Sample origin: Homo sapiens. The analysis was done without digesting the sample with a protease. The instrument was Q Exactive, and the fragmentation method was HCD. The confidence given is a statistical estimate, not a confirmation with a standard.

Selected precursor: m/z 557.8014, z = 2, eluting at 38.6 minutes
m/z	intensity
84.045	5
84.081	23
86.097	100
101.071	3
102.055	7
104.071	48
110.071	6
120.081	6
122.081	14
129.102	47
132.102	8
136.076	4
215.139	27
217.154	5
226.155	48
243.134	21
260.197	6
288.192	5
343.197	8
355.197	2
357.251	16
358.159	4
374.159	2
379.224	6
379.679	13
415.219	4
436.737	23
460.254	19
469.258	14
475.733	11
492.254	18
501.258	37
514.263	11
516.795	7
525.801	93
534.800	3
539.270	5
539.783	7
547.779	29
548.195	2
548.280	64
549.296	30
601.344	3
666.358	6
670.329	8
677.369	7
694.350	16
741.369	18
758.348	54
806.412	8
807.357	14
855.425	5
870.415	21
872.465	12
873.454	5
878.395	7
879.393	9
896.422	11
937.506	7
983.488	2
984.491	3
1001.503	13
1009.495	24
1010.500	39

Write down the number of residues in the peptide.
9 amino acid residues.

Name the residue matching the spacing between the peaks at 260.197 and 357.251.
For a gap of 97.054, the match is proline (P), with residue mass 97.053.

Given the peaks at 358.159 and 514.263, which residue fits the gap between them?
The separation is 156.104, consistent with arginine (R) at residue mass 156.101.

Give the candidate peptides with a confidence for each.
IEDRPM(+15.99)PKL, high

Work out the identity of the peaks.
imm(E-H2O) = 84.045; imm(K-NH3) = 84.081; imm(L/I) = 86.097; imm(E) = 102.055; y1 = 132.102; a2 = 215.139; b2 = 243.134; y2 = 260.197; y3 = 357.251; b3 = 358.159; y6^2 = 379.224; b6^2 = 379.679; y7^2 = 436.737; y8-CH4SO^2 = 469.258; b8^2 = 492.254; y8^2 = 501.258; b4 = 514.263; precursor-CH4SO^2 = 525.801; precursor-NH3^2 = 549.296; y5 = 601.344; b6-CH4SO = 694.350; b6 = 758.348; y7-NH3 = 855.425; y7 = 872.465; y8-CH4SO = 937.506; b8 = 983.488; y8-NH3 = 984.491; y8 = 1001.503

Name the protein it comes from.
Mitotic checkpoint serine/threonine-protein kinase BUB1 beta (BUB1B, O60566), residues 745 to 753.

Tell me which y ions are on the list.
y1, y2, y3, y5, y6, y7 and y8.